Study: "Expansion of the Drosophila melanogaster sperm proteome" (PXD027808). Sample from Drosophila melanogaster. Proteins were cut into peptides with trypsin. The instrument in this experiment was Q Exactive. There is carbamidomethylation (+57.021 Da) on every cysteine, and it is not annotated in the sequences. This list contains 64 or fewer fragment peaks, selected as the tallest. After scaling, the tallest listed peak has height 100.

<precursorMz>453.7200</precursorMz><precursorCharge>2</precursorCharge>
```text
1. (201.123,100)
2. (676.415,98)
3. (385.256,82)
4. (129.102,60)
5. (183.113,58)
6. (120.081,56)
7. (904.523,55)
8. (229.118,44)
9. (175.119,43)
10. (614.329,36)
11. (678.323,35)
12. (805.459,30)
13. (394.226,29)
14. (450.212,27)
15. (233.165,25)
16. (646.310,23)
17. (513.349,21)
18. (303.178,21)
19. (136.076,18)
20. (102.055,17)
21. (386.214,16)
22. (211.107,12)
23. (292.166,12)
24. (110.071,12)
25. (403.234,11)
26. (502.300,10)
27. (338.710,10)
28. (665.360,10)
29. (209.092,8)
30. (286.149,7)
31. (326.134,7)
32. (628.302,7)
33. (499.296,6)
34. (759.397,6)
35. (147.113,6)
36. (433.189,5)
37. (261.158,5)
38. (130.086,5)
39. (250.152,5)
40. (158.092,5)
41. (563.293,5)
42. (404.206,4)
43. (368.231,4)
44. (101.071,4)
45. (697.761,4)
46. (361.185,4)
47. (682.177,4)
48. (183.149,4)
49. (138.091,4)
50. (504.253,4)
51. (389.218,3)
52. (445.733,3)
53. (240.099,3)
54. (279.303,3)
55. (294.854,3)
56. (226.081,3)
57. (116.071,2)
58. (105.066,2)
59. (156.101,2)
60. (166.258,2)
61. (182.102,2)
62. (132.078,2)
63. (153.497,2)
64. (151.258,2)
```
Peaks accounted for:
* 175.12 = y1
* 303.18 = y2
* 450.21 = y3
* 563.29 = y4
* 678.32 = y5
* 229.12 = b2
* 158.09 = y1-NH3
* 286.15 = y2-NH3
* 386.21 = y3-CH4SO
* 433.19 = y3-NH3
* 499.30 = y4-CH4SO
* 614.33 = y5-CH4SO
* 211.11 = b2-H2O
* 326.13 = b3-H2O
* 102.06 = a1
* 201.12 = a2
* 101.07 = imm. Q
Possible identities:
- EVDLM[+15.9949]QR | 0.99
PTMs: oxidation on M5
Theoretical neutral mass: 905.4277 Da
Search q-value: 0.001
Species: Drosophila melanogaster
Precursor neutral mass: 905.425 Da
Stretches of unproven order: E1-V2